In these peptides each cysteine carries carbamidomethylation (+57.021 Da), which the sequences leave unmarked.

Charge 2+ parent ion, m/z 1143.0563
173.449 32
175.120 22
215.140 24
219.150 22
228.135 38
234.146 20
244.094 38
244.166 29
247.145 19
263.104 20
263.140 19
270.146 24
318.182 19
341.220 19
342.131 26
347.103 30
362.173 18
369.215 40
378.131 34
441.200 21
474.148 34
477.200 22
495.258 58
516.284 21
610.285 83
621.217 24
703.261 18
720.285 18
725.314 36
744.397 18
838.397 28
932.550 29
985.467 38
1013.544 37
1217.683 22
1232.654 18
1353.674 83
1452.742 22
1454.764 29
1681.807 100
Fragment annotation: 234.146: y2 | 495.258: y4 | 610.285: y5 | 725.314: y6 | 838.397: y7 | 985.467: y8 | 1353.674: y12 | 1452.742: y13 | 228.135: b2 | 270.146: int. PTA | 318.182: int. AVF | 362.173: int. DFV | 369.215: int. VPTA | 378.131: int. DDF | 474.148: int. NEDD | 477.200: int. DDFV | 516.284: int. PTAVF
Rank 1: INEDDFVVPTAVFLDN(deam)NFSK, highly likely
Modified residues: deamidation on N16 | Chemical formula: C104H153N23O35 | Calculated monoisotopic mass: 2284.0899 Da | Explained intensity: 49% | Bonds covered: 9 of 19 | Source protein: Thioredoxin family protein (HMPREF0397_0930, D5RCJ5) | Location: 103-122 | Taxon: Fusobacterium nucleatum | Precursor neutral mass: 2284.098 Da | Stretches of unproven order: I1-N2, E3-V7, P9-V12, N17-F18, S19-K20

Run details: organism=Fusobacterium nucleatum subsp. nucleatum ATCC 23726. Protease used: trypsin. Fragmentation was carried out by HCD, with Orbitrap Fusion as the instrument.